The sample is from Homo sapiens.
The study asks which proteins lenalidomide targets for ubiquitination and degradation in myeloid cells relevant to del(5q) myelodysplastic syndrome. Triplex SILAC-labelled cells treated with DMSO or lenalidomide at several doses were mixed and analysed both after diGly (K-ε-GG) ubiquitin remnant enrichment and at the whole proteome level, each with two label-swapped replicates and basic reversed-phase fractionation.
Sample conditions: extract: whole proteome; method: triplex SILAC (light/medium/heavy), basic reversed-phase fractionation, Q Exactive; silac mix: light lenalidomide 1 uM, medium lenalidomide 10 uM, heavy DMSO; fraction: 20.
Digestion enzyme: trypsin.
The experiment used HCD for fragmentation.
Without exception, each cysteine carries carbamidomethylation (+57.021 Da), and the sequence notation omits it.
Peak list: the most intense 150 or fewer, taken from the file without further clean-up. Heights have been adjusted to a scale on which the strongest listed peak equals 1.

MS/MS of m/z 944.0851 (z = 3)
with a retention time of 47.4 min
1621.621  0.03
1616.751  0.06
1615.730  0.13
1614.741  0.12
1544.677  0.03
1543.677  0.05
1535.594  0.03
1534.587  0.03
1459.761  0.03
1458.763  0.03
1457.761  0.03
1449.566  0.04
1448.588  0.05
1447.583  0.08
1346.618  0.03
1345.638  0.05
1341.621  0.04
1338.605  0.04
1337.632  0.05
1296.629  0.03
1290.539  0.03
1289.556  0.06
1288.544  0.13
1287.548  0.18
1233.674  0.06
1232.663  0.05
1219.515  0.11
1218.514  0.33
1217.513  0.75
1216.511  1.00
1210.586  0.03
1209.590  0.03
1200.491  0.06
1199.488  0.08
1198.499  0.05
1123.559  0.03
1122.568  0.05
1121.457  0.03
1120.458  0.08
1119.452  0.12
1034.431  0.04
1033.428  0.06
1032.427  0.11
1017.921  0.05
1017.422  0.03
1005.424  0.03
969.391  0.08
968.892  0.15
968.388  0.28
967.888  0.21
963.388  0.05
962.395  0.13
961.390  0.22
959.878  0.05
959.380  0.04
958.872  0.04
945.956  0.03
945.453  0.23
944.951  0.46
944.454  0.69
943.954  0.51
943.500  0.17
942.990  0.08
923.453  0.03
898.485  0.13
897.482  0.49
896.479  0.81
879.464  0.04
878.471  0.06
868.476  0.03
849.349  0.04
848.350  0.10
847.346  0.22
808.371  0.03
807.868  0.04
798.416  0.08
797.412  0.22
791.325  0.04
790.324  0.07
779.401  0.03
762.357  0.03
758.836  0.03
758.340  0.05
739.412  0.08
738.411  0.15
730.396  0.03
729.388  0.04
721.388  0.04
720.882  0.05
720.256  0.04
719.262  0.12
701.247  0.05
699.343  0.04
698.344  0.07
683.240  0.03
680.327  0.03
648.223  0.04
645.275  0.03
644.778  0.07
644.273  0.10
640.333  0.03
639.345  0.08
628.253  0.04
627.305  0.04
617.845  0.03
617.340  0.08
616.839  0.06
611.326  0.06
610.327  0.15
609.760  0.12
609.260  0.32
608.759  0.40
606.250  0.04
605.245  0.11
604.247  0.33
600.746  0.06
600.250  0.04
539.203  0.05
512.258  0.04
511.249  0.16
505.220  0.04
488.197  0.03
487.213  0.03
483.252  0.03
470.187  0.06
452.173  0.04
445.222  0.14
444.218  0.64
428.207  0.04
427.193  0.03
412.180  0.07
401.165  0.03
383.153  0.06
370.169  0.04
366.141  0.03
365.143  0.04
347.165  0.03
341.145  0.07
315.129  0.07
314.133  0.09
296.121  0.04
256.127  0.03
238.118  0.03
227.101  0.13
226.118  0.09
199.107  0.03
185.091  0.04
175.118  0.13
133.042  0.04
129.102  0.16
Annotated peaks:
y1 +R: 175.118
y3 +GD: 347.165
y4 +P: 444.218
y5 +C: 604.247
y6 +W: 790.324
y7 +G: 847.346
y8 +N: 961.390
y9 +A: 1032.427
y10 +S: 1119.452
y11 +P: 1216.511
y11²⁺: 608.759
y12 +A: 1287.548
y12²⁺: 644.273
y13 +C: 1447.583
y14 +S: 1534.587
y15 +S: 1621.621
y18²⁺ +PES: 967.888
y19²⁺ +V: 1017.422
b6: 627.305
b7 +A: 698.344
b8 +V: 797.412
b9 +V: 896.479
b11 +PE: 1122.568
b12 +S: 1209.590
b13 +S: 1296.629
b15 +SC: 1543.677
b16 +A: 1614.741
b16²⁺: 807.868
y4-NH3: 427.193
y11-H2O: 1198.499
y11-NH3: 1199.488
y11-NH3²⁺: 600.250
y18-H2O²⁺: 958.872
b7-H2O: 680.327
b8-H2O: 779.401
b9-H2O: 878.471
int(PS): 185.091
int(PE-CO): 199.107
int(PQ): 226.118
int(PE): 227.101
int(APS-H2O): 238.118
int(APS): 256.127
int(PES-H2O): 296.121
int(PES): 314.133
int(QDA): 315.129
int(PQD): 341.145
int(PSAN): 370.169
int(PESS): 401.165
int(PQDA): 412.180
int(PESSS): 488.197
int(PQDAV): 511.249
int(PESSSC): 648.223
C(cam) immonium: 133.042
y4 M+1: 445.222
y5 M+1: 605.245
y5 M+2: 606.250
y11²⁺ M+1: 609.260
y11²⁺ M+2: 609.760
y12²⁺ M+1: 644.778
y12²⁺ M+2: 645.275
b7 M+1: 699.343
y6 M+1: 791.325
b8 M+1: 798.416
b16²⁺ M+1: 808.371
y7 M+1: 848.350
y7 M+2: 849.349
b9 M+1: 897.482
b9 M+2: 898.485
y18-H2O²⁺ M+1: 959.380
y18-H2O²⁺ M+2: 959.878
y8 M+1: 962.395
y18²⁺ M+1: 968.388
y18²⁺ M+2: 968.892
y18²⁺ M+3: 969.391
y19²⁺ M+1: 1017.921
y9 M+1: 1033.428
y9 M+2: 1034.431
y10 M+1: 1120.458
y10 M+2: 1121.457
y11-NH3 M+1: 1200.491
b12 M+1: 1210.586
y11 M+1: 1217.513
y11 M+2: 1218.514
y11 M+3: 1219.515
y12 M+1: 1288.544
y12 M+2: 1289.556
y13 M+1: 1448.588
y14 M+1: 1535.594
b15 M+1: 1544.677
Possible peptides:
#1 SAKPQDAVVPESSSCAPSANGWCPGDR (0.99)
Mods: only the fixed ones
Monoisotopic mass: 2829.2446 Da
Precursor mass error: -3.9 ppm
Organism: Homo sapiens